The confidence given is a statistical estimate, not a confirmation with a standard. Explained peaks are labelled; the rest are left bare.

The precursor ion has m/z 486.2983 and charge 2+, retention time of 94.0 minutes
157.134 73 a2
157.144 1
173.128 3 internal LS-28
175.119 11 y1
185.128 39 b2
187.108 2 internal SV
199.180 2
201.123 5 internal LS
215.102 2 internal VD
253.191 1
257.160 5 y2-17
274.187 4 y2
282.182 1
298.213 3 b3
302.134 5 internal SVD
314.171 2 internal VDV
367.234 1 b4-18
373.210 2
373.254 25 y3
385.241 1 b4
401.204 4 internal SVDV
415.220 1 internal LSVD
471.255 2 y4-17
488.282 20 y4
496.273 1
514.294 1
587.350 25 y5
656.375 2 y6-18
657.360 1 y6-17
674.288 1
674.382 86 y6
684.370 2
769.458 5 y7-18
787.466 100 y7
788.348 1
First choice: AILSVDVVR
Posterior probability: 99%
Monoisotopic mass: 970.5811 Da; Mass error: +0.9 ppm; Matched intensity: 97%; Bond coverage: 7 of 8; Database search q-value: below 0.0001; Protein: Restriction endonuclease type I HsdR N-terminal domain-containing protein (Bd2673, Q6MJU5); Observed mass: 970.582 Da; Order not shown by the fragments: A1-I2

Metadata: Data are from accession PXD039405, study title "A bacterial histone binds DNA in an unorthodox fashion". Experimental condition: organism: Bdellovibrio bacteriovorus; material: cells; extract: whole cell extract; method: Q Exactive, HCD, 120 min gradient. Digestion enzyme: trypsin. Fragmented using HCD.